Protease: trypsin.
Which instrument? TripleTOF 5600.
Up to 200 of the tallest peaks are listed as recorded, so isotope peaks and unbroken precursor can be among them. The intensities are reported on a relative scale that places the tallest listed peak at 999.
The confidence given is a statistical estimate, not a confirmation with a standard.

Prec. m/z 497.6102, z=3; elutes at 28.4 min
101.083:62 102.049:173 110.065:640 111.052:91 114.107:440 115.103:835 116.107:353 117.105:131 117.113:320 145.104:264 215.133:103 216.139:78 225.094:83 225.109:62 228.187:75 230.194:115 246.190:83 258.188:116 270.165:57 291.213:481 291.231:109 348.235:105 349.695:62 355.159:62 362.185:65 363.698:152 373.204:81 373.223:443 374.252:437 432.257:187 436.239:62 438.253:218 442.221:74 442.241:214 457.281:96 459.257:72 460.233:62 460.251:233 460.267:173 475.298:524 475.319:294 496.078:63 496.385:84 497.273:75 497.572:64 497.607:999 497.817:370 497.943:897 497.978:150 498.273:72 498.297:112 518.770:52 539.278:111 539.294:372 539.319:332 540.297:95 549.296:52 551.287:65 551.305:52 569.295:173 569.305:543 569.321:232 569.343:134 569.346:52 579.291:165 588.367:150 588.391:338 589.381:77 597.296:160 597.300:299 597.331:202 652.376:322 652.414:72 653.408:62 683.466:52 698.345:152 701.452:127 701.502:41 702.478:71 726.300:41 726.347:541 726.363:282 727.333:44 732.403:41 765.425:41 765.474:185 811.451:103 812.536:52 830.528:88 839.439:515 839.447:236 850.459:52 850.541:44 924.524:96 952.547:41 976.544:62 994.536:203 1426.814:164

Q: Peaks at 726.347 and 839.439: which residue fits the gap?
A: The match is leucine or isoleucine (L/I): gap 113.092, residue mass 113.084.

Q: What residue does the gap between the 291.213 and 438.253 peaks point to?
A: A residue mass of 147.035, that of methionine (M) with oxidation, matches the observed gap of 147.040.

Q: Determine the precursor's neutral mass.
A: Neutral mass: 1489.809 Da; formula: (m/z − 1.00728) × 3.

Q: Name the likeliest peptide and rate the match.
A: [iTRAQ4plex]-IDSHELITM[Oxidation]K[iTRAQ4plex] (0.99)

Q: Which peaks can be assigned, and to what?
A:
reporter ion 114.107
reporter ion 115.103
reporter ion 116.107
reporter ion 117.105
reporter ion 117.113
a1 230.194
b1 258.188
y1 291.213
b2 373.223
y2-CH4SO 374.252
a3 432.257
y2 438.253
b3-H2O 442.241
b3 460.251
y3-CH4SO 475.298
precursor^3+ 497.607
precursor^3+ iso1 497.943
precursor^3+ iso2 498.273
y3 539.294
y3 iso1 540.297
y8-NH3^2+ 551.287
b4-H2O 579.291
b4 597.300
y4 652.376
b5 726.347
y5 765.474
b6 839.439